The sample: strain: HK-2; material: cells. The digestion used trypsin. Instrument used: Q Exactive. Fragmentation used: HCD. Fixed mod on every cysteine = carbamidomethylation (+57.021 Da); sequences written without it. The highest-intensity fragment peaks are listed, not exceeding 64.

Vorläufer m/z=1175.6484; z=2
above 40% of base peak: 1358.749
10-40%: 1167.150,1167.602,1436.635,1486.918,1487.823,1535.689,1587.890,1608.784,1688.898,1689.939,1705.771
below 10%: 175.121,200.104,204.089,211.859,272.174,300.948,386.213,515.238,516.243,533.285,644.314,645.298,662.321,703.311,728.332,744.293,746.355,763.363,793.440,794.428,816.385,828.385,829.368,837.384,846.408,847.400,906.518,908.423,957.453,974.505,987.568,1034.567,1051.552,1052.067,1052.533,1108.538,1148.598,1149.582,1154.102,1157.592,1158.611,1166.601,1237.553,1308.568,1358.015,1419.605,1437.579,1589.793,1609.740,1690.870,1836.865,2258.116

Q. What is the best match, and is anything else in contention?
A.
  TFEGNLTTKPINGAIFIFNPR, probability 0.99

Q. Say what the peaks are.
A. 175.12 is y(1), 272.17 is y(2), 386.21 is y(3), 533.29 is y(4), 793.44 is y(6), 906.52 is y(7), 1034.57 is y(9), 1358.75 is y(12), 1587.89 is y(14), 662.32 is b(6), 763.36 is b(7), 644.31 is b(6)-H2O, 645.30 is b(6)-NH3, 846.41 is b(8)-H2O, 847.40 is b(8)-NH3, 974.51 is b(9)-H2O

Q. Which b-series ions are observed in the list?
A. b6 and b7.

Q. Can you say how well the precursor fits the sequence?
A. Since the calculated m/z is 1175.6313, the error works out to +14.5 ppm.